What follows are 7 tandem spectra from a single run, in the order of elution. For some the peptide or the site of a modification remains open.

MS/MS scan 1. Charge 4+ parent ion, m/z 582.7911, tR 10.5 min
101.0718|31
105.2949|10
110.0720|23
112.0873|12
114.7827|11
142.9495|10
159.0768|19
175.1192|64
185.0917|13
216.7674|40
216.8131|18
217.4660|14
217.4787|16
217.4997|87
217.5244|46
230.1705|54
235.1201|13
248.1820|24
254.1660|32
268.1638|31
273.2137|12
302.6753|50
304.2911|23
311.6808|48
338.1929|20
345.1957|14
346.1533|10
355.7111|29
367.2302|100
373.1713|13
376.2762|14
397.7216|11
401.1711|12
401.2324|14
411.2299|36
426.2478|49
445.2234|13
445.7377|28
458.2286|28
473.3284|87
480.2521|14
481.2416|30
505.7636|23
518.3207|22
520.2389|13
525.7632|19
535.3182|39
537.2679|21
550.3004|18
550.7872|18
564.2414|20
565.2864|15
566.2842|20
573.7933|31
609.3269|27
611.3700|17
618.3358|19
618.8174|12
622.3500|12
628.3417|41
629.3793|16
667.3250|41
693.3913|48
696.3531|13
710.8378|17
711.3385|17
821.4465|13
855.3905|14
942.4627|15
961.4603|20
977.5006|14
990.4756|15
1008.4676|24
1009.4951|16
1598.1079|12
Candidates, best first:
#1 [TMT6plex]-HPASAQSSPSSTPHSS[Phospho]PK[TMT6plex] (prob. 75%)
#2 [TMT6plex]-HPASAQSSPSSTPHS[Phospho]SPK[TMT6plex] (prob. 20%)
Precursor neutral mass: 2327.135 Da
Marked peaks under the best match: Q immonium 101.07; H immonium 110.07; intact tag 230.17; b3++ 268.16; b4-H2O++ 302.68; b4++ 311.68; b5-H2O++ 338.19; b1 367.23; PSST internal 373.17; y1 376.28; b6++ 411.23; y10+++ 445.22; b7-H2O++ 445.74; y2 473.33; y6++ 481.24; b3 535.32; y8-H2O++ 566.28; y10-H3PO4++ 618.34; b4 622.35; y4-H3PO4 629.38; y10++ 667.33; b5 693.39; y11++ 710.84; y11++ isotope 711.34; b6 821.45; y6 961.46; b8-H2O 977.50

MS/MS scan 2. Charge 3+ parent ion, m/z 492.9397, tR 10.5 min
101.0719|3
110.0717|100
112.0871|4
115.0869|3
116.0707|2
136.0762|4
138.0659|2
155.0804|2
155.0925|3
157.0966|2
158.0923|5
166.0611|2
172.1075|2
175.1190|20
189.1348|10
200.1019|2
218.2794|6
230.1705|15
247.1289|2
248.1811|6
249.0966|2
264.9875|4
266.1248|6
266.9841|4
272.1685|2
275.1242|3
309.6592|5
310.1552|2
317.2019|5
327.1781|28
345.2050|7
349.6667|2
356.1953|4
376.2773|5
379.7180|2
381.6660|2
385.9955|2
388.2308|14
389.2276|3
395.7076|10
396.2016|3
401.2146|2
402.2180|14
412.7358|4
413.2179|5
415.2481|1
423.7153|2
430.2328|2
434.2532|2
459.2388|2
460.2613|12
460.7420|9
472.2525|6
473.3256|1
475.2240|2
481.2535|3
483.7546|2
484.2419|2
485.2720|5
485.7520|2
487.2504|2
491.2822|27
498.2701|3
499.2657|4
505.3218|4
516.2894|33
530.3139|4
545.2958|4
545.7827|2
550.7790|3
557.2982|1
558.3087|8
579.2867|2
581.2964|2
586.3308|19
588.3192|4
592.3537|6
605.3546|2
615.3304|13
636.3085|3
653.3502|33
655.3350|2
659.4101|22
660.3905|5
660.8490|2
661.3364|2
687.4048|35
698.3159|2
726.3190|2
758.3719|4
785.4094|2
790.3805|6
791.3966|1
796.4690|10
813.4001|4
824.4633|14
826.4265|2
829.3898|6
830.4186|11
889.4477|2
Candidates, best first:
#1 [TMT6plex]-FGGPVHHQAQR[Methyl] (prob. 85%)
Precursor neutral mass: 1475.797 Da
Marked peaks: Q immonium 101.07; H immonium 110.07; GP internal 155.08; y1-NH3 172.11; y1 189.13; QA internal 200.10; intact tag 230.17; HH-CO internal 247.13; HQ internal 266.12; HH internal 275.12; y5++ 327.18; y3 388.23; y6++ 395.71; b6++ 412.74; b3 491.28; y4-NH3 499.27; y4 516.29; b8++ 545.30; y5 653.35; a5 659.41; b5 687.40; a6 796.47; b6 824.46

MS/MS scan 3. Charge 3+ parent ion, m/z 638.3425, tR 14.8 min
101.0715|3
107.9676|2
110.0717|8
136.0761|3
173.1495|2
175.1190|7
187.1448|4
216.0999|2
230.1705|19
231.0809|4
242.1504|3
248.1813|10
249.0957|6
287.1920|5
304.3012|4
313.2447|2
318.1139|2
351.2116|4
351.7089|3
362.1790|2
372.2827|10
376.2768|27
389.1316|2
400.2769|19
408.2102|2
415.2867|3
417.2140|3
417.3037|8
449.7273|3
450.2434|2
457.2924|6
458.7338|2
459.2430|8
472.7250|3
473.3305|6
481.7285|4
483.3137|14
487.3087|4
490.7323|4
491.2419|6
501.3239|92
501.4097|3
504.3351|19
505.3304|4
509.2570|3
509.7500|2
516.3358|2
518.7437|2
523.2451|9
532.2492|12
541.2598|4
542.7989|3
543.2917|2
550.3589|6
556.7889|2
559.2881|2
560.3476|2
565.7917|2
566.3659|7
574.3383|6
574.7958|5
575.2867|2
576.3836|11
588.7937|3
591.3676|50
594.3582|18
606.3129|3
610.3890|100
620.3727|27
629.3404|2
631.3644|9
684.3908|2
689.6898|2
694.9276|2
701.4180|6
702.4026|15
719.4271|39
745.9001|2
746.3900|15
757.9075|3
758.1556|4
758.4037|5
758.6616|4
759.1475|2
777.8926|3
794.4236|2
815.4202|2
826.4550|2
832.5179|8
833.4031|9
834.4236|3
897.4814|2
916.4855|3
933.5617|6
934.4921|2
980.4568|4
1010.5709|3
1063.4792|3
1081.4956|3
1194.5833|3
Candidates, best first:
#1 K[TMT6plex]GTDDSM[Oxidation]TLQSQK[TMT6plex] (prob. 90%)
#2 [TMT6plex]-KGTDDSM[Oxidation]TLQSQK[TMT6plex] (prob. 5%)
Precursor neutral mass: 1912.006 Da
Marked peaks under the best match: Q immonium 101.07; intact tag 230.17; y4-H2O++ 351.21; y1 376.28; GTDD internal 389.13; b6-H2O++ 408.21; b2 415.29; b6++ 417.21; b7-H2O++ 481.73; y2-NH3 487.31; b7++ 490.73; y2 504.34; b3 516.34; b8-H2O++ 532.25; b8++ 541.26; y3-NH3 574.34; b9-H2O++ 588.79; y3 591.37; b4 631.36; y4-H2O 701.42; y4-NH3 702.40; y4 719.43; b5 746.39; y5 832.52; y6 933.56; b7 980.46; b8 1081.50; b9 1194.58

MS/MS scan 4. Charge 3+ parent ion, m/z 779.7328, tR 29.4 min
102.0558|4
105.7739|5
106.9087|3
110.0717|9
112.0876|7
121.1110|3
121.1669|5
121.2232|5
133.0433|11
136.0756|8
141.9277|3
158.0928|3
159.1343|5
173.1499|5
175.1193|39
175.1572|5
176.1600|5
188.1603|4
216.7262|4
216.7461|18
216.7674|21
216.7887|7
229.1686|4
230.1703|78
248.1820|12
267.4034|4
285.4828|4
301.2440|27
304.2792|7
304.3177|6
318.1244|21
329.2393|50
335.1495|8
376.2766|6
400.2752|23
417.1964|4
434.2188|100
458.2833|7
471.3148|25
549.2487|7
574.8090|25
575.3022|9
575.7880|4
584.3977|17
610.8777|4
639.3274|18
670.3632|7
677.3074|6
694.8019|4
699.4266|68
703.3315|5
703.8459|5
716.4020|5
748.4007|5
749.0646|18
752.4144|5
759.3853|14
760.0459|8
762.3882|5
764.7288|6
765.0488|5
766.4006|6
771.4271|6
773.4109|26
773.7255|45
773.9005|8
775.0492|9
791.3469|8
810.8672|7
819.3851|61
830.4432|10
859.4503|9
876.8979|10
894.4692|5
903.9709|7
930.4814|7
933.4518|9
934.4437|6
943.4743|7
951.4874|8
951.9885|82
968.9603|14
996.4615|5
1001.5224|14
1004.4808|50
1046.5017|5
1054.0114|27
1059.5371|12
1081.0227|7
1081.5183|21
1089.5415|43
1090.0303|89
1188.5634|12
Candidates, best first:
#1 [TMT6plex]-VAALDC[Carbamidomethyl]AEEK[TMT6plex]NQDVC[Carbamidomethyl]R via the M+1 peak (prob. 99%)
Precursor neutral mass: 2336.177 Da (M+1 peak)
Marked peaks: E immonium 102.06; R-NH3 immonium 112.09; C(cam) immonium 133.04; y1-NH3 158.09; y1 175.12; intact tag 230.17; a1 301.24; y2-NH3 318.12; b1 329.24; y2 335.15; b2 400.28; y3-NH3 417.20; y3 434.22; b3 471.31; y4 549.25; y7++ 574.81; b4 584.40; y8++ 639.33; y5 677.31; b5 699.43; y9++ 703.85; b10++ 773.41; parent-NH3+++ 773.73; y6 791.35; y11-NH3++ 810.87; y11++ 819.39; b11++ 830.44; b6 859.45; y12++ 876.90; b12++ 894.47; b7 930.48; y13++ 933.45; b13-NH3++ 943.47; b13++ 951.99; y14++ 968.96; b14++ 1001.52; y15++ 1004.48; b8 1059.54; b9 1188.56

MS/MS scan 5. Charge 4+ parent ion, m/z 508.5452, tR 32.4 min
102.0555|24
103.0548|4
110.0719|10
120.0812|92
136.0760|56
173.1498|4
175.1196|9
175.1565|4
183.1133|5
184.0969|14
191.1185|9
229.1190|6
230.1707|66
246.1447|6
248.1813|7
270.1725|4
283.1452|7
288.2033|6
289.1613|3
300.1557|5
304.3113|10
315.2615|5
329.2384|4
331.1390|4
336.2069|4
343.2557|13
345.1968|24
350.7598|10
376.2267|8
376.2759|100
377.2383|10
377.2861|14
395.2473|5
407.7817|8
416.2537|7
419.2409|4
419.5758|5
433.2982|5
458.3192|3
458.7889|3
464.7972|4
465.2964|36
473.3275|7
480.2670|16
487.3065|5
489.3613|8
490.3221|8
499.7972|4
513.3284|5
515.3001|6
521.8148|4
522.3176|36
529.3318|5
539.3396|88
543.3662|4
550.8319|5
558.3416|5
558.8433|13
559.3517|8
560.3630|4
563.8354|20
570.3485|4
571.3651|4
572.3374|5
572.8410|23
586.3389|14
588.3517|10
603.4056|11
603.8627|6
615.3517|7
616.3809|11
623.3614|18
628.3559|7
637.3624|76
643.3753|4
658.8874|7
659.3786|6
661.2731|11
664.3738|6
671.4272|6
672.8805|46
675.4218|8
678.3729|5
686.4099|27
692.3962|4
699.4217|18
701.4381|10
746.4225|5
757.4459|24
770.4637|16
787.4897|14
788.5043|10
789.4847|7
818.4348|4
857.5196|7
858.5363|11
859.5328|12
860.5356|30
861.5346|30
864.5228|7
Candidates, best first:
#1 [TMT6plex]-LK[TMT6plex]NDNTEAFYK[TMT6plex] via the M+1 peak (prob. 99%)
Precursor neutral mass: 2030.152 Da (M+1 peak)
Marked peaks: E immonium 102.06; F immonium 120.08; Y immonium 136.08; intact tag 230.17; y2++ 270.17; a1 315.26; b1 343.26; b2++ 350.76; y1 376.28; b3++ 407.78; b4++ 465.30; b5++ 522.32; y2 539.34; b6-H2O++ 563.84; b6++ 572.84; b7-H2O++ 628.36; b7++ 637.36; b8-NH3++ 664.37; b8++ 672.88; y3 686.41; b9++ 746.42; y4 757.45

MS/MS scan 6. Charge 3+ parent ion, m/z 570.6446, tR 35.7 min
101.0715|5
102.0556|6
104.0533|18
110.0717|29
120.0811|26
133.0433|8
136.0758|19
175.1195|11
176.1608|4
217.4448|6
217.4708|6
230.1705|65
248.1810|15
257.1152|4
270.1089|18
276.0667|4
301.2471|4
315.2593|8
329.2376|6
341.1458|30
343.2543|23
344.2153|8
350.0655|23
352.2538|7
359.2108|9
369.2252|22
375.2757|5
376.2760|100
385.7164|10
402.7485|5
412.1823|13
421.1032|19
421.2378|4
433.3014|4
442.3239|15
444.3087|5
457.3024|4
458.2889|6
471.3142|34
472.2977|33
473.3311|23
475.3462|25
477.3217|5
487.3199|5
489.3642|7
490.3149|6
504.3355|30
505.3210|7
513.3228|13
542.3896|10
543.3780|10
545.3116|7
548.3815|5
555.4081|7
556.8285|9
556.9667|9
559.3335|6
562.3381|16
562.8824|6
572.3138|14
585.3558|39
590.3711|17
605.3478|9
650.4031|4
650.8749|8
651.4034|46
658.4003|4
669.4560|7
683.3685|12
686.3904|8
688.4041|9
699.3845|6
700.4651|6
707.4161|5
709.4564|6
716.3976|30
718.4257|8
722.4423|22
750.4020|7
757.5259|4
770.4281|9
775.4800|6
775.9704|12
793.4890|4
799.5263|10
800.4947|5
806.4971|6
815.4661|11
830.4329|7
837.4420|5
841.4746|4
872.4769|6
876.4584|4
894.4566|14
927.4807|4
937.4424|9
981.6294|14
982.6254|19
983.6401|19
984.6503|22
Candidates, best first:
#1 [TMT6plex]-IQNMVGSC[Carbamidomethyl]DVK[TMT6plex] via the M+1 peak (prob. 99%)
Precursor neutral mass: 1708.912 Da (M+1 peak)
Marked peaks: Q immonium 101.07; M immonium 104.05; C(cam) immonium 133.04; intact tag 230.17; a1 315.26; b1 343.25; y1 376.28; b2 471.31; y2 475.35; b3 585.36; y3 590.37; a4 688.40; b4 716.40; y4 750.40; b5 815.47; y5 837.44; y6 894.46

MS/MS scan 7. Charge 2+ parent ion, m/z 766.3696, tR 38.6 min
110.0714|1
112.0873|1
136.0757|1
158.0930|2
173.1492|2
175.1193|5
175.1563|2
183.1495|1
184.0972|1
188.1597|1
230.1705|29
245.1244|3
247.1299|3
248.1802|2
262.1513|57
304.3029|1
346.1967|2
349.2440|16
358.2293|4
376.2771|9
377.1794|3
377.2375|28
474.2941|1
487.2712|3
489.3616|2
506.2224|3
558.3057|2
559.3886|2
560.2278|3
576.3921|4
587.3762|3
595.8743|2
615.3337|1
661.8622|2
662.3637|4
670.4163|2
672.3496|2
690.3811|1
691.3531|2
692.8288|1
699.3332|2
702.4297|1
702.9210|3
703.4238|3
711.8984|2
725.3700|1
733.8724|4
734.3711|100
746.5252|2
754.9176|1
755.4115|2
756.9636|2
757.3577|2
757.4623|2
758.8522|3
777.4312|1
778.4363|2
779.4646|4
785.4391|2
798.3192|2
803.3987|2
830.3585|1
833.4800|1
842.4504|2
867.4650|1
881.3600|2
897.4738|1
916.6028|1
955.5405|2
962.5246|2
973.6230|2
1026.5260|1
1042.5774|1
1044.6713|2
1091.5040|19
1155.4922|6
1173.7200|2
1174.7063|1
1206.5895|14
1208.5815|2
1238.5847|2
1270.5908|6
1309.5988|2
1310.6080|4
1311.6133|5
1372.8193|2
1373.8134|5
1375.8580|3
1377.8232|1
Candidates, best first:
#1 [TMT6plex]-FPLM[Oxidation]YEEN[Deamidated]SR (prob. 99%)
Precursor neutral mass: 1530.725 Da
Marked peaks: R-NH3 immonium 112.09; Y immonium 136.08; y1-NH3 158.09; y1 175.12; intact tag 230.17; y2-NH3 245.12; y2 262.15; a1 349.24; y3 377.18; b1 377.24; b2 474.29; y4 506.22; a3 559.39; b3 587.38; b4-CH4SO 670.42; parent-CH4SO++ 734.37; parent-H2O++ 757.36; y6 798.32; b5-CH4SO 833.48; y7-CH4SO 881.36; b5 897.47; b6-CH4SO 962.52; b6 1026.53; y9-CH4SO 1091.50; y9 1155.49; b8-CH4SO 1206.59; b8 1270.59

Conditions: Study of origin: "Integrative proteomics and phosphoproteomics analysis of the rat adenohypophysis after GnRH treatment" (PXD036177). The sample is from Rattus norvegicus. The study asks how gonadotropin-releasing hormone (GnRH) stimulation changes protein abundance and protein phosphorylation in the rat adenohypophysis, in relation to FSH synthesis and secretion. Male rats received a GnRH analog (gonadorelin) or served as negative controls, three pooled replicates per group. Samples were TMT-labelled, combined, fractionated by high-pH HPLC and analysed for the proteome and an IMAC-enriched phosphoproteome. Experimental condition: material: adenohypophysis; multiplexed conditions: negative control and GnRH (gonadorelin) treated. Proteins were subjected to digestion with trypsin. Fragmentation: HCD; instrument: Q Exactive HF.